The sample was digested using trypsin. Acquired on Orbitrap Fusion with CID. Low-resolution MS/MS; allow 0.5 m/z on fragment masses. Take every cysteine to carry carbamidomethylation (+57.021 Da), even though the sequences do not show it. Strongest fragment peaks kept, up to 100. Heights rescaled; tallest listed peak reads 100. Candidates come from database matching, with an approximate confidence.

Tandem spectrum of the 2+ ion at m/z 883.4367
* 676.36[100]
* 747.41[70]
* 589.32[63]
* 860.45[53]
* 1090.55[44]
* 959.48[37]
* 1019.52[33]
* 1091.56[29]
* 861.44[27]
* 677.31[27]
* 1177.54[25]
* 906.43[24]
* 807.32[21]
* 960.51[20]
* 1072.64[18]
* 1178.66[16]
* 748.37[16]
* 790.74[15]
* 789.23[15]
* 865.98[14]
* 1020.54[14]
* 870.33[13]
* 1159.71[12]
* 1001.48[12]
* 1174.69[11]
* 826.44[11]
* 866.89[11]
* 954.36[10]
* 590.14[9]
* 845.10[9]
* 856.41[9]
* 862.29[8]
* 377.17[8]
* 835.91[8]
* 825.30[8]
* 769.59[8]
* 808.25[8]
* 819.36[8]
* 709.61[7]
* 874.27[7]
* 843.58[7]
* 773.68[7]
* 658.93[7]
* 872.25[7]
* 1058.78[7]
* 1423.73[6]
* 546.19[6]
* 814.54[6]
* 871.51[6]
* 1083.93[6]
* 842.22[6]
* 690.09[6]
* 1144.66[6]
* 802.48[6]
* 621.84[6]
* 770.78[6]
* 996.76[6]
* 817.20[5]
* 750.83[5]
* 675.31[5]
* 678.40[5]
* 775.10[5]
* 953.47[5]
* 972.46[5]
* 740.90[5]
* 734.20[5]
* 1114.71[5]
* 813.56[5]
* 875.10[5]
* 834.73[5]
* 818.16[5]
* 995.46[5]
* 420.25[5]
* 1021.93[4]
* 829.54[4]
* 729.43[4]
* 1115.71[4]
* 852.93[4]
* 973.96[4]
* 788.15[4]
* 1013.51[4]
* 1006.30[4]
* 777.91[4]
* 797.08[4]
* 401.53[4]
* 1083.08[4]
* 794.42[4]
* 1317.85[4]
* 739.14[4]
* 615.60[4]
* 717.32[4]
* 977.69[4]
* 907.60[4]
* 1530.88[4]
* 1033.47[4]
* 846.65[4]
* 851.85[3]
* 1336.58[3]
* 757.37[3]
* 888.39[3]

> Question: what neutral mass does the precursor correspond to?
1764.859 Da, i.e. (m/z − 1.00728) × 2.

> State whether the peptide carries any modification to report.
No, nothing to report.

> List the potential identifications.
1. GGDLSYDVVIASPDAMR, probability 99%

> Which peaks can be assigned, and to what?
y3 at 377.17, y5 at 589.32, y6 at 676.36, y7 at 747.41, y8 at 860.45, y9 at 959.48, y12 at 1336.58, y13 at 1423.73, y15^2 at 826.44, b8 at 807.32, b9 at 906.43, b10 at 1019.52, b11 at 1090.55, b12 at 1177.54, y7-H2O at 729.43, b9-H2O at 888.39, b10-H2O at 1001.48, b11-H2O at 1072.64, y5 M+1 at 590.14, y6 M+1 at 677.31, y7 M+1 at 748.37, b8 M+1 at 808.25, y8 M+1 at 861.44, b9 M+1 at 907.60, y9 M+1 at 960.51, b10 M+1 at 1020.54, b11 M+1 at 1091.56, b12 M+1 at 1178.66

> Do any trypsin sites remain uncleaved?
No missed cleavages.

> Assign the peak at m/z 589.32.
The peak at m/z 589.32 is assigned to y5, which represents the last 5 residues (PDAMR), charge 1+.

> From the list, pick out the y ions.
y3, y5, y6, y7, y8, y9, y12, y13 and y15.

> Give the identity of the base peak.
Peak at m/z 676.36, assigned y6: the last 6 residues (SPDAMR), charge 1+.